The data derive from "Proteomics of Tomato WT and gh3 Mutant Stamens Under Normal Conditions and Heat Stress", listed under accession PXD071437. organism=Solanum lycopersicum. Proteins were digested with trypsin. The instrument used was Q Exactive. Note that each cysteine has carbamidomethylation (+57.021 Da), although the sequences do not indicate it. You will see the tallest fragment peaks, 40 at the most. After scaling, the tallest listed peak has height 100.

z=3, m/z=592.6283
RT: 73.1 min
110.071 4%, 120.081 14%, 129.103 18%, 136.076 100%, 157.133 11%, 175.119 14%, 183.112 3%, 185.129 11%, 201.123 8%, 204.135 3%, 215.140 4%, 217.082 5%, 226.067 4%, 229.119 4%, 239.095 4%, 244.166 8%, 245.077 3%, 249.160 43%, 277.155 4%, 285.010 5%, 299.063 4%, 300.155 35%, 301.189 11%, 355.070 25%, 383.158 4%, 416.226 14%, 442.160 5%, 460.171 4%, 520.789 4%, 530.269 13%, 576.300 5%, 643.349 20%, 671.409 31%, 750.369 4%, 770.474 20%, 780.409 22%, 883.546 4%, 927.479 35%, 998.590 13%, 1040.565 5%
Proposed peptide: YLDENTIFHLNPSGR - 0.99
Mods: none; Molecular formula: C79H118N22O25; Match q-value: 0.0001; Stretches of unproven order: Y1-L2, D3-T6, P12-G14
Explained peaks:
| m/z | ion |
|---|---|
| 110.071 | immonium H |
| 120.081 | immonium F |
| 136.076 | immonium Y |
| 175.119 | y1 |
| 201.123 | int LD-CO |
| 215.140 | int TI |
| 217.082 | int DE-CO |
| 229.119 | int LD |
| 245.077 | int DE |
| 249.160 | a2 |
| 277.155 | b2 |
| 416.226 | y4 |
| 460.171 | int DENT |
| 520.789 | y9^2 |
| 530.269 | y5 |
| 643.349 | y6 |
| 750.369 | y13^2 |
| 780.409 | y7 |
| 927.479 | y8 |
| 1040.565 | y9 |
Probably co-isolated: LADLVGVTLGPK (2+, m/z 591.86): b2 185.129, y2 244.166, b3 300.155, y3 301.189, y7 671.409, y8 770.474, y10 998.590